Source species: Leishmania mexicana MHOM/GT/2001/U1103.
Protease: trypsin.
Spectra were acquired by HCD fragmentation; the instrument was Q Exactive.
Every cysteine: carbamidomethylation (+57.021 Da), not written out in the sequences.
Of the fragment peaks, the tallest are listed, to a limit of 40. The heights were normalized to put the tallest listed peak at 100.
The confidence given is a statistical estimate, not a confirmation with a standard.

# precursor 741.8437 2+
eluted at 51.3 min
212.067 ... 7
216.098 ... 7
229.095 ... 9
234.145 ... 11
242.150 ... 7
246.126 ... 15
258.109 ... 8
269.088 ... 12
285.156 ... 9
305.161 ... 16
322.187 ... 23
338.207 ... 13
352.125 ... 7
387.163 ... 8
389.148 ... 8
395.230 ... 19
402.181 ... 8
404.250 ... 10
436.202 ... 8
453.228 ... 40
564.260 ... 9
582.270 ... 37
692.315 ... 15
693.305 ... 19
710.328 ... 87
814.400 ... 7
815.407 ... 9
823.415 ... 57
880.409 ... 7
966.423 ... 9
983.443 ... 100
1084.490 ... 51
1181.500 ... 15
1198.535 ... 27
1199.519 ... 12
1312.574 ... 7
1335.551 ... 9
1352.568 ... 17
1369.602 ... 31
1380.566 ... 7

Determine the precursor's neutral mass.
M = (m/z − 1.00728) × 2 = 1481.673 Da.

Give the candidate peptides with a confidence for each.
IGNNTCIQEMFR, high

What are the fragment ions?
216.10 [int. NT]; 229.10 [int. NN]; 242.15 [int. IQ]; 258.11 [int. QE]; 285.16 [b3]; 305.16 [y2-NH3]; 322.19 [y2]; 387.16 [int. GNNT]; 389.15 [int. QEM]; 402.18 [int. CIQ]; 436.20 [y3-NH3]; 453.23 [y3]; 564.26 [y4-H2O]; 582.27 [y4]; 692.32 [y5-H2O]; 693.31 [y5-NH3]; 710.33 [y5]; 823.42 [y6]; 966.42 [y7-NH3]; 983.44 [y7]; 1084.49 [y8]; 1181.50 [y9-NH3]; 1198.54 [y9]; 1312.57 [y10]; 1352.57 [y11-NH3]; 1369.60 [y11]

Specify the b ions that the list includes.
b3.

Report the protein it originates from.
Tubulin beta chain (LMXM_32_0794, E9B3R4), residues 418 to 429; it is shared, with other genes numbering 3.